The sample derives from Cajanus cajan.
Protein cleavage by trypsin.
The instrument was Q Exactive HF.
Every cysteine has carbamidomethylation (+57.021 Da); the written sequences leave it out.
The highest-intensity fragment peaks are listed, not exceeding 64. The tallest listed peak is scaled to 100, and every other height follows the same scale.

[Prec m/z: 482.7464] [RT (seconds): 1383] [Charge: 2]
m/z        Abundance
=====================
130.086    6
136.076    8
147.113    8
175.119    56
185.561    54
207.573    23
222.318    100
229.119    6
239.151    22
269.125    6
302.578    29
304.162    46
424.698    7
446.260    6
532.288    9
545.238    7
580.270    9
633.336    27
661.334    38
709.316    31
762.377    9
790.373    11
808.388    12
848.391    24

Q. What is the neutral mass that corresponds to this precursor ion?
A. In daltons, 963.478, from (m/z − 1.00728) × 2.

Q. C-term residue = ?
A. It is arginine (R).

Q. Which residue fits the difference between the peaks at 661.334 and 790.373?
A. The gap is 129.039, which matches glutamate (E), residue mass 129.043.

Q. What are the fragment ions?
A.
mz,ion
175.119,y1
304.162,y2
580.270,y4
709.316,y5
532.288,b4
661.334,b5
790.373,b6
848.391,y6-NH3
424.698,y6-NH3(2+)
239.151,b2-NH3
633.336,a5
762.377,a6

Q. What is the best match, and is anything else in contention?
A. VREFEER
Certainty: 99%

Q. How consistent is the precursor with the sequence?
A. Theoretical m/z = 482.7460, thus error = +0.9 ppm.

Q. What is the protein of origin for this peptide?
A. Uncharacterized protein (KK1_028910, A0A151S3N6), residues 100 to 106.